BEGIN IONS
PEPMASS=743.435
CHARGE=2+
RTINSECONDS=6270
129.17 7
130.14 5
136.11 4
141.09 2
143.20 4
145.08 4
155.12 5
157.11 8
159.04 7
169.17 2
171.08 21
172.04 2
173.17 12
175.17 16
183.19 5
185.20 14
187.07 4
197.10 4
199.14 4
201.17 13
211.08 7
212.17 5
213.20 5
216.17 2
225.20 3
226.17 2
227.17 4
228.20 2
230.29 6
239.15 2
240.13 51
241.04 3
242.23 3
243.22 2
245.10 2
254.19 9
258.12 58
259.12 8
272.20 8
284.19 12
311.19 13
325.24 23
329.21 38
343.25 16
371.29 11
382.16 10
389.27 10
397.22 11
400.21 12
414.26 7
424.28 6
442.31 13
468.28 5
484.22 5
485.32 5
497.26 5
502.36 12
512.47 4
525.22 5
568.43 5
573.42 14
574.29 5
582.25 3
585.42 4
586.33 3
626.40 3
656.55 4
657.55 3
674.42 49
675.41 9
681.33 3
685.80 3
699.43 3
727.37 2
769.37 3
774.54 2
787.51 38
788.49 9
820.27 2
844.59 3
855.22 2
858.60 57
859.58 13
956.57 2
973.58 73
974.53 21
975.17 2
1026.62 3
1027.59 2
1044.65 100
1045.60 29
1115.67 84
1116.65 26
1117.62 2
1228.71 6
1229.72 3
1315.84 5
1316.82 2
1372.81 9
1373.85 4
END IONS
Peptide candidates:
* IGSLAADAITALITR (secure)
Calculated mass: 1484.8562 Da | Intensity explained: 68% | Bond coverage: 13 of 14 | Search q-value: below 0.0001 | Species: Mycolicibacterium smegmatis | Measured neutral mass: 1484.855 Da
Labelled peaks:
mz,ion
143.20,a2
157.11,y1-H2O
171.08,b2
175.17,y1
240.13,b3-H2O
258.12,b3
343.25,a4
371.29,b4
389.27,y3
414.26,a5
424.28,b5-H2O
442.31,b5
502.36,y4
573.42,y5
574.29,y5 iso1
674.42,y6
675.41,y6 iso1
681.33,b8-H2O
699.43,b8
787.51,y7
788.49,y7 iso1
858.60,y8
859.58,y8 iso1
973.58,y9
974.53,y9 iso1
1026.62,y10-H2O
1044.65,y10
1045.60,y10 iso1
1115.67,y11
1116.65,y11 iso1
1228.71,y12
1229.72,y12 iso1
1315.84,y13
1316.82,y13 iso1
1372.81,y14
1373.85,y14 iso1

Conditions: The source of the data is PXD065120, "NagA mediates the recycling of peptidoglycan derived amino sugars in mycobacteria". This sample is of Mycolicibacterium smegmatis origin. Recorded for this sample: material: whole cells; medium: Middlebrook 7H9; time: mid-exponential phase (OD600 0.8); genotype: wild type. Enzyme: trypsin. For these measurements the instrument was Orbitrap Fusion. Fragment m/z values are accurate only to about 0.5.